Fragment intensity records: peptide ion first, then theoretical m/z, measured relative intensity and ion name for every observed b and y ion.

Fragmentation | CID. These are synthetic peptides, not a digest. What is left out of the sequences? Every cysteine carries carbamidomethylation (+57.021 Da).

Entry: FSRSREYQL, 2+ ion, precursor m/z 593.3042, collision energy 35
235.108=6.0 "b2"
260.160=13.6 "y2"
317.675=11.2 "b5^2+"
382.196=37.7 "b6^2+"
391.209=31.8 "b3"
398.203=2.2 "y6^2+"
423.224=6.9 "y3"
463.728=75.2 "b7^2+"
476.254=47.3 "y7^2+"
478.241=28.3 "b4"
527.757=100.0 "b8^2+"
552.266=35.2 "y4"
634.342=11.7 "b5"
708.367=3.9 "y5"
795.400=25.0 "y6"
926.448=6.0 "b7"
1038.533=6.6 "y8"
1054.506=1.4 "b8"

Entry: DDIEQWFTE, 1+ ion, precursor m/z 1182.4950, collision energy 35
344.145=0.5 "b3"
396.177=0.2 "y3"
473.188=2.1 "b4"
582.256=8.1 "y4"
601.246=8.2 "b5"
710.314=9.1 "y5"
787.326=66.4 "b6"
839.357=4.4 "y6"
934.394=100.0 "b7"
952.441=2.3 "y7"
1035.442=82.1 "b8"
1067.468=0.9 "y8"

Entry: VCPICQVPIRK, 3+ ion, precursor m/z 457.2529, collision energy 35
147.113=0.2 "y1"
152.111=0.1 "y2^2+"
257.179=0.5 "y4^2+"
260.106=10.8 "b2"
303.214=0.1 "y2"
357.159=0.2 "b3"
370.742=0.5 "y6^2+"
416.298=0.3 "y3"
450.758=2.8 "y7^2+"
470.243=0.1 "b4"
507.300=0.4 "y8^2+"
513.351=3.0 "y4"
555.826=100.0 "y9^2+"
612.323=0.6 "b10^2+"
612.419=0.6 "y5"
630.274=0.2 "b5"
635.842=3.6 "y10^2+"
740.478=0.1 "y6"
758.332=1.0 "b6"
857.401=0.1 "b7"
900.508=0.1 "y7"

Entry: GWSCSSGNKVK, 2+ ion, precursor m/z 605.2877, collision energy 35
244.108=29.8 "b2"
246.181=14.1 "y2"
273.174=0.7 "y5^2+"
331.140=7.5 "b3"
360.206=1.0 "y7^2+"
374.276=5.4 "y3"
440.221=13.3 "y8^2+"
482.701=2.8 "b9^2+"
483.737=100.0 "y9^2+"
488.319=5.1 "y4"
491.171=3.4 "b4"
532.235=11.6 "b10^2+"
545.341=19.6 "y5"
576.777=19.7 "y10^2+"
578.203=11.0 "b5"
632.373=22.7 "y6"
665.235=2.9 "b6"
719.405=44.2 "y7"
722.256=3.4 "b7"
836.299=19.7 "b8"
879.435=36.1 "y8"
964.394=18.1 "b9"
966.467=67.8 "y9"
1063.463=60.6 "b10"

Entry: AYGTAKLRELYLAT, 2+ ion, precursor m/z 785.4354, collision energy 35
235.108=1.5 "b2"
292.129=1.3 "b3"
304.187=1.5 "y3"
353.200=0.2 "b7^2+"
393.177=3.0 "b4"
431.251=0.3 "b8^2+"
433.243=0.4 "y7^2+"
464.214=3.9 "b5"
467.250=2.3 "y4"
495.772=0.7 "b9^2+"
552.314=4.0 "b10^2+"
553.832=1.1 "y9^2+"
580.334=2.0 "y5"
589.351=1.5 "y10^2+"
592.309=3.2 "b6"
633.846=23.9 "b11^2+"
639.874=2.5 "y11^2+"
668.385=11.7 "y12^2+"
690.388=65.2 "b12^2+"
705.393=6.6 "b7"
709.377=0.9 "y6"
725.906=100.0 "b13^2+"
749.917=1.9 "y13^2+"
861.494=4.6 "b8"
865.478=7.3 "y7"
978.562=10.8 "y8"
990.537=5.3 "b9"
1103.621=19.5 "b10"
1106.657=6.7 "y9"
1177.694=4.1 "y10"
1266.684=8.4 "b11"
1278.742=0.4 "y11"
1335.763=2.6 "y12"
1379.768=3.4 "b12"
1450.805=0.3 "b13"

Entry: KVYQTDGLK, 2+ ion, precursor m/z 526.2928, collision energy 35
216.626=0.1 "y4^2+"
228.171=4.9 "b2"
260.150=0.8 "b4^2+"
260.197=0.8 "y2"
317.218=40.3 "y3"
331.179=0.1 "y6^2+"
368.187=0.2 "b6^2+"
391.234=2.9 "b3"
396.698=0.4 "b7^2+"
412.711=0.8 "y7^2+"
432.245=2.5 "y4"
453.240=0.2 "b8^2+"
462.245=1.1 "y8^2+"
519.293=2.5 "b4"
533.293=6.1 "y5"
620.340=0.9 "b5"
661.352=11.1 "y6"
735.367=42.2 "b6"
792.389=4.2 "b7"
824.415=100.0 "y7"
905.473=16.7 "b8"
923.483=66.0 "y8"

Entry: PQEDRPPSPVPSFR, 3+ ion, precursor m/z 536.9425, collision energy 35
175.119=1.0 "y1"
205.113=0.1 "y3^2+"
226.119=10.1 "b2"
253.640=1.7 "y4^2+"
303.174=0.1 "y5^2+"
313.648=0.6 "b5^2+"
322.187=0.3 "y2"
351.700=1.4 "y6^2+"
355.161=2.8 "b3"
362.175=0.6 "b6^2+"
395.216=0.1 "y7^2+"
409.219=0.8 "y3"
410.701=0.5 "b7^2+"
454.217=5.9 "b8^2+"
470.188=2.2 "b4"
492.269=4.1 "y9^2+"
502.743=2.2 "b9^2+"
506.272=18.1 "y4"
552.278=3.6 "b10^2+"
570.320=8.9 "y10^2+"
600.804=0.2 "b11^2+"
605.341=1.0 "y5"
626.289=1.4 "b5"
627.833=9.4 "y11^2+"
644.320=0.7 "b12^2+"
692.354=100.0 "y12^2+"
702.393=6.3 "y6"
717.854=1.3 "b13^2+"
723.342=0.2 "b6"
756.384=43.0 "y13^2+"
789.425=0.7 "y7"
820.395=0.1 "b7"
886.478=0.5 "y8"
907.427=1.4 "b8"
983.531=2.2 "y9"
1103.548=0.8 "b10"

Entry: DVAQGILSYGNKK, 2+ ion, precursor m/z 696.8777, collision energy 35
215.103=6.2 "b2"
275.208=4.6 "y2"
286.140=9.2 "b3"
389.251=3.0 "y3"
405.229=1.0 "y7^2+"
414.198=6.3 "b4"
446.272=22.7 "y4"
461.771=4.8 "y8^2+"
471.220=15.7 "b5"
490.282=5.1 "y9^2+"
554.311=15.4 "y10^2+"
584.304=12.6 "b6"
589.830=100.0 "y11^2+"
609.336=28.7 "y5"
623.825=3.9 "b12^2+"
639.364=57.3 "y12^2+"
784.420=6.1 "b8"
809.452=98.3 "y7"
922.536=21.6 "y8"
947.483=7.2 "b9"
979.557=81.2 "y9"
1004.505=1.4 "b10"
1107.616=13.8 "y10"
1118.548=2.3 "b11"
1178.653=14.8 "y11"
1246.643=3.3 "b12"

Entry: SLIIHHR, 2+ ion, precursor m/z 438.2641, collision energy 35
175.119=48.0 "y1"
201.123=50.2 "b2"
281.664=18.4 "y4^2+"
282.679=1.4 "b5^2+"
312.178=48.9 "y2"
314.207=48.2 "b3"
338.206=94.0 "y5^2+"
394.748=18.3 "y6^2+"
427.292=16.7 "b4"
449.237=90.2 "y3"
562.321=100.0 "y4"
564.350=27.9 "b5"
675.405=59.2 "y5"
701.409=24.2 "b6"

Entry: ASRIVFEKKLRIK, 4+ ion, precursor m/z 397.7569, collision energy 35
139.438=0.1 "y3^3+"
147.113=1.0 "y1"
158.092=0.2 "b3^2+"
159.076=0.9 "b2"
177.132=0.2 "y4^3+"
208.653=0.3 "y3^2+"
214.634=1.9 "b4^2+"
219.831=0.1 "y5^3+"
260.197=1.0 "y2"
262.529=4.0 "y6^3+"
264.169=4.2 "b5^2+"
265.195=1.3 "y4^2+"
305.543=0.7 "y7^3+"
311.184=0.2 "b8^3+"
315.178=5.7 "b3"
329.242=10.8 "y5^2+"
337.703=1.1 "b6^2+"
353.882=0.4 "b9^3+"
354.566=15.5 "y8^3+"
387.589=3.0 "y9^3+"
391.577=0.3 "b10^3+"
402.224=0.4 "b7^2+"
416.298=1.7 "y3"
425.283=1.1 "y10^3+"
428.262=13.5 "b4"
457.811=10.2 "y7^2+"
466.272=1.4 "b8^2+"
481.305=6.9 "b12^3+"
506.328=100.0 "y12^3+"
527.330=12.1 "b5"
529.382=7.2 "y4"
530.319=5.6 "b9^2+"
531.345=57.9 "y8^2+"
580.879=5.2 "y9^2+"
586.861=0.2 "b10^2+"
637.421=0.8 "y10^2+"
657.477=7.6 "y5"
664.912=0.2 "b11^2+"
674.398=1.6 "b6"
715.472=0.1 "y11^2+"
785.572=1.0 "y6"
803.441=2.6 "b7"
914.615=0.1 "y7"
931.536=0.3 "b8"

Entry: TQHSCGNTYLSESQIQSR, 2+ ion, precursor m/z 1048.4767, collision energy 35
367.172=4.7 "b3"
390.210=3.7 "y3"
454.204=1.7 "b4"
503.294=4.3 "y4"
614.235=2.3 "b5"
625.267=0.9 "b11^2+"
631.352=2.2 "y5"
671.257=1.1 "b6"
713.352=0.8 "y12^2+"
718.384=18.0 "y6"
785.299=4.8 "b7"
797.334=3.7 "b14^2+"
847.427=11.8 "y7"
865.394=1.3 "y15^2+"
886.347=5.8 "b8"
933.924=100.0 "y16^2+"
934.459=100.0 "y8"
961.421=1.0 "b17^2+"
997.953=0.8 "y17^2+"
1162.495=13.8 "b10"
1210.606=9.1 "y10"
1249.527=4.0 "b11"
1311.654=10.6 "y11"
1378.569=10.0 "b12"
1425.697=3.8 "y12"
1465.601=2.4 "b13"
1482.718=13.1 "y13"
1593.660=6.8 "b14"
1642.749=11.0 "y14"
1706.744=5.5 "b15"
1729.781=18.4 "y15"
1834.802=1.5 "b16"
1866.840=0.7 "y16"
1921.834=2.6 "b17"